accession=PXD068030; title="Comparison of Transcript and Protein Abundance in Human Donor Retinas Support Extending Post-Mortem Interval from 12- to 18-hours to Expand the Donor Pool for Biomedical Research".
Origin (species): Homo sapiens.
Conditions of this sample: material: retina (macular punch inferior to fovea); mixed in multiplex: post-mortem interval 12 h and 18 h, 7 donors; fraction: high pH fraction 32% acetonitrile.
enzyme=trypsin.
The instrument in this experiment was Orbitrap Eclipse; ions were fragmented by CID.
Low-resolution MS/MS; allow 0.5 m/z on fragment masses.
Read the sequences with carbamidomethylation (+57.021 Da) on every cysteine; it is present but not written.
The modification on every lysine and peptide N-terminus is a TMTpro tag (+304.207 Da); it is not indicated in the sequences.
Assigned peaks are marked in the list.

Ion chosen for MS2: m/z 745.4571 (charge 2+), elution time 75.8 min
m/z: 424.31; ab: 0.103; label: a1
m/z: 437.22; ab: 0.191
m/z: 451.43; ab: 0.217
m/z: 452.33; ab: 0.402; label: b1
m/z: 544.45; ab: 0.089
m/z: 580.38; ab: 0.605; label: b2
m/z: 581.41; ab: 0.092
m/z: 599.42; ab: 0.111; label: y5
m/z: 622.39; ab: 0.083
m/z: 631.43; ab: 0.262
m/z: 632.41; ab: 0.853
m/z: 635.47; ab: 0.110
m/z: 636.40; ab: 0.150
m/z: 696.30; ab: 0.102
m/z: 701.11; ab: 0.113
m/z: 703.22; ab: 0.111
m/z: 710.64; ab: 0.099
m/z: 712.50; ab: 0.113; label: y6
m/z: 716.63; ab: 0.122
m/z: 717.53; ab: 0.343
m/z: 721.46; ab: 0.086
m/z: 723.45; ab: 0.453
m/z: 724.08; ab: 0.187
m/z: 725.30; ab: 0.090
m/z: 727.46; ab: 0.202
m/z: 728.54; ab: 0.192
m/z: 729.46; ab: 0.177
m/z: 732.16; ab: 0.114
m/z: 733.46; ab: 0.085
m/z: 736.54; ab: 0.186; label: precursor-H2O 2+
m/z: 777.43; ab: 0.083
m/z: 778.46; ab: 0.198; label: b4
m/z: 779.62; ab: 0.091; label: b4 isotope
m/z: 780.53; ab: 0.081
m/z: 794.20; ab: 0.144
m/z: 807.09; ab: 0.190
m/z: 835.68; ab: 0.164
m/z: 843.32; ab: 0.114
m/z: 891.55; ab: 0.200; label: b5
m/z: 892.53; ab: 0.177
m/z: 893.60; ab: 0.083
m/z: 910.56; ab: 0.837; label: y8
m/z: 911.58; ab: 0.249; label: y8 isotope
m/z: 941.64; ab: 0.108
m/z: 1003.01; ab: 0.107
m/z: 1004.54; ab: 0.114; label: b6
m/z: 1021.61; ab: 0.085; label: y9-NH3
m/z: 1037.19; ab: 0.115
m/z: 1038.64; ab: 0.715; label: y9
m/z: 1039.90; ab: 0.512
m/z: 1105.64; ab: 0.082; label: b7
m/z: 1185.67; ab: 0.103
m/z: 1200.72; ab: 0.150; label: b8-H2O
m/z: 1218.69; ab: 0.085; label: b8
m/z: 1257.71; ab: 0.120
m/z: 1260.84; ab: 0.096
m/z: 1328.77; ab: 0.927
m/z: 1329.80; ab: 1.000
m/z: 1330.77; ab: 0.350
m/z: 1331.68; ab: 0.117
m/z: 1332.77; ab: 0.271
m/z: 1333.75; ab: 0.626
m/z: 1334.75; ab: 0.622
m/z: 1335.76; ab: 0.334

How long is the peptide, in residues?
Length: 10 residues.

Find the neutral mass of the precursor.
Mass (neutral) 1488.900 Da, computed as (m/z − 1.00728) × 2.

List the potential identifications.
FQPTLLTLPR 0.99

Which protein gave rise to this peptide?
Plasma protease C1 inhibitor (SERPING1, P05155), residues 391 to 400.

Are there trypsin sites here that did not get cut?
There are none.

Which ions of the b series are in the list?
b1, b2, b4, b5, b6, b7 and b8.

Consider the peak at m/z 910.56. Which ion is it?
That peak, m/z 910.56, is y8: the last 8 residues (PTLLTLPR), charge 1+.